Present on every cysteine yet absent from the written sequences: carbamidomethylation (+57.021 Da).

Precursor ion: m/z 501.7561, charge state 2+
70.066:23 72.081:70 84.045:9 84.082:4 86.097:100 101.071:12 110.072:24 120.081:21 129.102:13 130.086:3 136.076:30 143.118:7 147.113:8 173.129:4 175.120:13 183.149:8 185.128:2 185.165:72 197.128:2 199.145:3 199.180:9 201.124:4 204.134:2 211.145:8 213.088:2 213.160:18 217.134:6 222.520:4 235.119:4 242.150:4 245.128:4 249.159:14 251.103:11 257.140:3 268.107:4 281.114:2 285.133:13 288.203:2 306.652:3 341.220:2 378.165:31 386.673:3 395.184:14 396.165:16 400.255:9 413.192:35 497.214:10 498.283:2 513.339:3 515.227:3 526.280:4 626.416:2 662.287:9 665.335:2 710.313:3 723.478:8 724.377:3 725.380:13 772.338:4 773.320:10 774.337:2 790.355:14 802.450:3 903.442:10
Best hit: VLQFHPFD
Chance of being right: 99%
Other contenders: none
PTMs: none; Elemental formula: C49H67N11O12; Calculated monoisotopic mass: 1001.4971 Da; Matched intensity: 67%; Backbone bonds with an ion: 6 of 7; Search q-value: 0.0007; Neutral mass: 1001.498 Da; Peptide ends: one end was not made by the enzyme; Residues the ladder does not order: F7-D8
Assigned peaks: 281.114 = y2, 378.165 = y3, 515.227 = y4, 790.355 = y6, 903.442 = y7, 213.160 = b2, 341.220 = b3, 497.214 = y4-H2O, 772.338 = y6-H2O, 773.320 = y6-NH3, 386.673 = y6-H2O²⁺, 185.165 = a2, 217.134 = internal PF-CO, 235.119 = internal HP, 242.150 = internal LQ, 245.128 = internal PF, 257.140 = internal FH-CO, 285.133 = internal FH, 413.192 = internal QFH, 526.280 = internal LQFH, 70.066 = Imm-P, 72.081 = Imm-V, 84.045 = Imm-Q-NH3, 86.097 = Imm-L/I, 101.071 = Imm-Q, 110.072 = Imm-H, 120.081 = Imm-F

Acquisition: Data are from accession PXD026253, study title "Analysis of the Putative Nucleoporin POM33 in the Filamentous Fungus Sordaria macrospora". The sample originates from Sordaria macrospora. Experimental condition: material: mycelium; medium: biomalt maize medium (BMM), liquid; time: 3 days growth; extract: anti-TagRFP-T pulldown, in-gel tryptic digest. Protein cleavage by trypsin. Analysis was carried out on Q Exactive HF. Fragment peaks have been charge-reduced to 1+ wherever their charge could be determined.